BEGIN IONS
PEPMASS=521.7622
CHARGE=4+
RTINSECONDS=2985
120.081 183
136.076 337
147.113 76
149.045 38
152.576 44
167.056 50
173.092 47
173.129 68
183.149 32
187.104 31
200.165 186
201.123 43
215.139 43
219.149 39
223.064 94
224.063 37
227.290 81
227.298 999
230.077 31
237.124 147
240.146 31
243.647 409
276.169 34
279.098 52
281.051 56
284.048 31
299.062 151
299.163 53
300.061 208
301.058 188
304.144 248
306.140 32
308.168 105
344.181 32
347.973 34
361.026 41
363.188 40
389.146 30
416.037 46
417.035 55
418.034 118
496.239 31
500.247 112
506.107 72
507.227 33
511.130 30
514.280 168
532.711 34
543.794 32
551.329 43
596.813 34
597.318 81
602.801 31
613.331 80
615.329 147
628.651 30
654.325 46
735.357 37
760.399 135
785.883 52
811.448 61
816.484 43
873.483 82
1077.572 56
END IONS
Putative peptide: RM(+15.99)PITYDNGFLFIHTDK
Match probability: 99%
Mods: oxidation on M2
Elemental formula: C95H142N24O27S
Calculated monoisotopic mass: 2083.0197 Da
Error: -0.0 ppm
Backbone bonds with an ion: 10 of 16
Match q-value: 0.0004
Source protein: Complement C5 (C5, P01031)
Residues: 116-132
Species: Homo sapiens
Observed mass: 2083.020 Da
Residues whose order the peaks leave open: R1-M2, P3-I4, Y6-N8, G9-F10, T15-D16
Fragment annotation: imm. Y (136.076), b2 (304.144), imm. F (120.081), b4 (514.280), b5 (615.329), y6 (760.399), y4 (500.247), b5^2 (308.168), y7 (873.483), b5-H2O (597.318), y5 (613.331), y1 (147.113), y9 (1077.572), b5-H2O^2 (299.163), y13^2 (785.883), y3-H2O^2 (173.092), b2^2 (152.576), b5-CH4SO (551.329), y3 (363.188), y12^2 (735.357), b2-CH4SO (240.146)

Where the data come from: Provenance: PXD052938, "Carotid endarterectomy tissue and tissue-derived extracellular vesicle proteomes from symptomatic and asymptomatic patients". In terms of species, the sample is from Homo sapiens. For digestion, trypsin was used. The measurements used Orbitrap Exploris 480 as the mass spectrometer and HCD for fragmentation.